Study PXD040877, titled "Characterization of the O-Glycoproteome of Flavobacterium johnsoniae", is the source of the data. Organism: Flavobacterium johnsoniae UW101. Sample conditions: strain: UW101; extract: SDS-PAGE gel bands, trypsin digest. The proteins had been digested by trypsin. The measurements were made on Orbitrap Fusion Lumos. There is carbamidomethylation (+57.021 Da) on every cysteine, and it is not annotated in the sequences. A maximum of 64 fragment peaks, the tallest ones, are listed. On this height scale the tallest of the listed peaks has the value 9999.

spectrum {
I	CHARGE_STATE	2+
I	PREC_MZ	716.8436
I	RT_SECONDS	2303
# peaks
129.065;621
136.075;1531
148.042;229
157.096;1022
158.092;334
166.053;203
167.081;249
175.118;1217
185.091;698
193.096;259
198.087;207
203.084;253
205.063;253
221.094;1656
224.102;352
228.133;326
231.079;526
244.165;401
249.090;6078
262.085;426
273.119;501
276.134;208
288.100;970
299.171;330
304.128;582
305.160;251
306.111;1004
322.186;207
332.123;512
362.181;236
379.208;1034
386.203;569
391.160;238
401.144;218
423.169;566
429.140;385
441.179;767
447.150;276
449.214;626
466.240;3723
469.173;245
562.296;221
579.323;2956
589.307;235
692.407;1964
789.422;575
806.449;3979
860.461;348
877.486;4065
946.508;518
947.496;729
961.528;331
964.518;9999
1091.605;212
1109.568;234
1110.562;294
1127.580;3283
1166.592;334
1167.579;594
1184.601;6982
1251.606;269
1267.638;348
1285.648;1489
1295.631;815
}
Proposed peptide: M(ox)TGYSANLISGFR - 99%
PTMs: oxidation on M1
Bond coverage: 12 of 12
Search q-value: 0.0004
Measured neutral mass: 1431.673 Da
Specificity: one end was not made by the enzyme
Residues the ladder does not order: none
Assignments: 964.52 y9, 1184.60 y11, 249.09 b2, 877.49 y8, 806.45 y7, 466.24 y4, 1127.58 y10, 579.32 y5, 692.41 y6, 221.09 a2, 136.08 imm Y, 1285.65 y12, 175.12 y1, 379.21 y3, 306.11 b3, 288.10 b3-H2O, 441.18 a4, 947.50 y9-NH3, 185.09 b2-CH4SO, 449.21 y4-NH3, 1167.58 y11-NH3, 789.42 y7-NH3, 386.20 int(SANL), 231.08 b2-H2O, 946.51 y9-H2O, 273.12 int(SAN), 860.46 y8-NH3, 1267.64 y12-H2O, 158.09 y1-NH3, 1166.59 y11-H2O, 299.17 int(ANL), 228.13 int(NL), 1110.56 y10-NH3, 305.16 y2-NH3, 469.17 b4, 362.18 y3-NH3, 1109.57 y10-H2O, 562.30 y5-NH3, 322.19 y2